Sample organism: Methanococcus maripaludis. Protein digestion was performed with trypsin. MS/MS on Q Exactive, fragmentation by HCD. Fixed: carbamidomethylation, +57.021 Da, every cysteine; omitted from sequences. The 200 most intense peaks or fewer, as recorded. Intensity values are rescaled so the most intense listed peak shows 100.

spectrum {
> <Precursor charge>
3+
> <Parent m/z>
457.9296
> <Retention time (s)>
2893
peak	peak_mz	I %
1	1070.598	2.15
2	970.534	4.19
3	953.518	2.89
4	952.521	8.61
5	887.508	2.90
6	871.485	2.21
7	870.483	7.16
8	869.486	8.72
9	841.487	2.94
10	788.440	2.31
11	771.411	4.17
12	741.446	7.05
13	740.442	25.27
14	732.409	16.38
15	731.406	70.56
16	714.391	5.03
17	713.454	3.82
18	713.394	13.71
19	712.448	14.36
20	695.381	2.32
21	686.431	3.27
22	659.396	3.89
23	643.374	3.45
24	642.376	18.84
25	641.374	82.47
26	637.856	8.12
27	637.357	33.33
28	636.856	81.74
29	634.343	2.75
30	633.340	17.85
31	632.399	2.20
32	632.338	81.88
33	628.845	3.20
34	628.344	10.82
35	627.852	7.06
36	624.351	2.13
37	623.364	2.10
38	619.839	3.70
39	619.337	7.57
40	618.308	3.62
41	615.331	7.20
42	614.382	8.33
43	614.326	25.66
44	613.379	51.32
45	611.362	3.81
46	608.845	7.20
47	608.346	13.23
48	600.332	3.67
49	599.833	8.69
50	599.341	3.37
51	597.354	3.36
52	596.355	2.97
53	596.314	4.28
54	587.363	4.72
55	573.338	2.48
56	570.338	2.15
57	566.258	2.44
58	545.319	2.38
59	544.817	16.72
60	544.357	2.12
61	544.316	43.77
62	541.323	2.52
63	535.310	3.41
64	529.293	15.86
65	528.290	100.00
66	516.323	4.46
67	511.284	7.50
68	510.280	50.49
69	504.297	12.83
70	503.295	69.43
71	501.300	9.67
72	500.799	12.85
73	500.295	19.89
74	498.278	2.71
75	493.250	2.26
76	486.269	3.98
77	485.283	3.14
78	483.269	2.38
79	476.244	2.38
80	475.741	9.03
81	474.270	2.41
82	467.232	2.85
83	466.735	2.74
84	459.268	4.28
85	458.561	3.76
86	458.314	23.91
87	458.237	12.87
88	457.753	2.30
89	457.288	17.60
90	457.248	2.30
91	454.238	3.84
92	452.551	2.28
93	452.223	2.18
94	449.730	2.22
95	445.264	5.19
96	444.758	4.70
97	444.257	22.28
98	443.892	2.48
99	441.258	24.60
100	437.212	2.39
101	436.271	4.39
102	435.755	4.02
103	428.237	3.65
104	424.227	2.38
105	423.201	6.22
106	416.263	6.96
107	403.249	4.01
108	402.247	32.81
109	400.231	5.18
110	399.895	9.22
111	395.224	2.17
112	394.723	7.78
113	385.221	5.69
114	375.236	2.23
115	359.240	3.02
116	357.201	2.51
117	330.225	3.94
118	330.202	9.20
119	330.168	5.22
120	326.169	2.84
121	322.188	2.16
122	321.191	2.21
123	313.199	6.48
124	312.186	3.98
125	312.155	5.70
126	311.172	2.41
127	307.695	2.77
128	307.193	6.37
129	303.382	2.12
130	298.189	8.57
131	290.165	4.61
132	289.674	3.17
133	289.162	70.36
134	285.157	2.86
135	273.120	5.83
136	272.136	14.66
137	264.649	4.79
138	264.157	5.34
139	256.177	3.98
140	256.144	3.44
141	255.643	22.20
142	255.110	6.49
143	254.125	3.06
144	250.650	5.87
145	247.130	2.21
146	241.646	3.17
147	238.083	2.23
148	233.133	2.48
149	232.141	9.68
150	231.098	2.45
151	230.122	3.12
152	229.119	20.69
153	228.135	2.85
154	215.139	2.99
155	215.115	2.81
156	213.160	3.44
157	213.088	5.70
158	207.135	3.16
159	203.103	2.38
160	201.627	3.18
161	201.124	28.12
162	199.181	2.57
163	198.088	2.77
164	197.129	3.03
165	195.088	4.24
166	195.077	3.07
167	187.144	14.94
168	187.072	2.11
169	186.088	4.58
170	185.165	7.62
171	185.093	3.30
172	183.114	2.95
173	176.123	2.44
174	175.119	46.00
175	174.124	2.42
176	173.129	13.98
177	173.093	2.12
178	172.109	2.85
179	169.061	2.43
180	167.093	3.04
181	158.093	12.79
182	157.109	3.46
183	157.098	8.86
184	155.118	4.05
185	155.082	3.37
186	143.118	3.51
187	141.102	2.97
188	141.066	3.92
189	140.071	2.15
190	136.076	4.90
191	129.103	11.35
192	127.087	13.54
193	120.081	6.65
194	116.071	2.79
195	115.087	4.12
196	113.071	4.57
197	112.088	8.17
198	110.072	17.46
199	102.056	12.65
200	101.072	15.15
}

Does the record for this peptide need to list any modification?
No, none to report.

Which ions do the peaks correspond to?
mz,ion
175.119,y1
232.141,y2
289.162,y3
402.247,y4
503.295,y5
632.338,y6
731.406,y7
256.177,b2
313.199,b3
441.258,b4
528.290,b5
264.649,b5^2+
641.374,b6
321.191,b6^2+
740.442,b7
869.486,b8
970.534,b9
157.109,y1-H2O
158.093,y1-NH3
215.115,y2-NH3
272.136,y3-NH3
385.221,y4-NH3
485.283,y5-H2O
486.269,y5-NH3
614.326,y6-H2O
713.394,y7-H2O
357.201,y7-H2O^2+
120.081,b2-NH3^2+
424.227,b4-NH3
510.280,b5-H2O
255.643,b5-H2O^2+
623.364,b6-H2O
624.351,b6-NH3
312.186,b6-H2O^2+
952.521,b9-H2O
500.295,a5
613.379,a6
712.448,a7
841.487,a8
129.103,int. VG-CO
157.098,int. VG
173.129,int. SI-CO
183.114,int. SI-H2O
185.165,int. IV-CO
186.088,int. GQ
187.144,int. TI-CO
197.129,int. TI-H2O
201.124,int. SI
203.103,int. ET-CO
213.088,int. ET-H2O
213.160,int. IV
215.139,int. TI
228.135,int. IGG
229.119,int. VE
231.098,int. ET
255.110,int. GQS-H2O
273.120,int. GQS
285.157,int. VGQ
312.155,int. VET-H2O
330.168,int. VET
101.072,immonium Q
102.056,immonium E
112.088,immonium R-NH3
176.123,y1 isotope
230.122,int. VE isotope
256.144,b5-H2O^2+ isotope
290.165,y3 isotope
403.249,y4 isotope
501.300,a5 isotope
504.297,y5 isotope
511.284,b5-H2O isotope
529.293,b5 isotope
614.382,a6 isotope
615.331,y6-H2O isotope
633.340,y6 isotope
634.343,y6 2nd isotope
642.376,b6 isotope
643.374,b6 2nd isotope
713.454,a7 isotope
714.391,y7-H2O isotope
732.409,y7 isotope
741.446,b7 isotope
870.483,b8 isotope
871.485,b8 2nd isotope
953.518,b9-H2O isotope

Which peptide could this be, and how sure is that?
1) RVGQSIVETIGGR, secure

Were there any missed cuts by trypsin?
1 skipped, after R1.